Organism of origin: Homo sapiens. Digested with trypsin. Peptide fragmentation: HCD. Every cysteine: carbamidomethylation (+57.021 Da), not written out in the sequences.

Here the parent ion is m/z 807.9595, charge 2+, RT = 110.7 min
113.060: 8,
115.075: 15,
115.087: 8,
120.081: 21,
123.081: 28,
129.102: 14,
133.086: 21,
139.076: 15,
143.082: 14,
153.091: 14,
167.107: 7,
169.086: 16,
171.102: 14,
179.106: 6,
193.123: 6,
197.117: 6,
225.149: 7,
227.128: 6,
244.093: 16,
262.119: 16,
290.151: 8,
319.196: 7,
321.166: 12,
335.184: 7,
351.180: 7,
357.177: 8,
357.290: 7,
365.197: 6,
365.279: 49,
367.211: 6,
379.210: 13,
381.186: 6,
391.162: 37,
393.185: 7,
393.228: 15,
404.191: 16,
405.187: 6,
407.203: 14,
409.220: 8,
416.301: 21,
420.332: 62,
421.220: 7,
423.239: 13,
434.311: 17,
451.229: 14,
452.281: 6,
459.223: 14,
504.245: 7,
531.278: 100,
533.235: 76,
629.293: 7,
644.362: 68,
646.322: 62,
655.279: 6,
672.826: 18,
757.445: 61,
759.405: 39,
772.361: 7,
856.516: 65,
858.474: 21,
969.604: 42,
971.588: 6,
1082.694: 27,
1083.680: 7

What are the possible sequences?
(+43.01)-VFNELLVLLPDTAK
ID confidence: 99%
Could also be: n/a

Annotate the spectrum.
115.087 a1+ | 120.081 imm F | 129.102 y1-H2O+ | 143.082 b1+ | 244.093 internal-NE | 262.119 internal-FN | 290.151 b2+ | 319.196 y3+ | 357.177 internal-NEL | 391.162 internal-FNE | 404.191 b3+ | 504.245 internal-FNEL | 531.278 y5+ | 533.235 b4+ | 629.293 b5-NH3+ | 644.362 y6+ | 646.322 b5+ | 757.445 y7+ | 759.405 b6+ | 856.516 y8+ | 858.474 b7+ | 969.604 y9+ | 1082.694 y10+

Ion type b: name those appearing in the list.
b1, b2, b3, b4, b5, b6 and b7.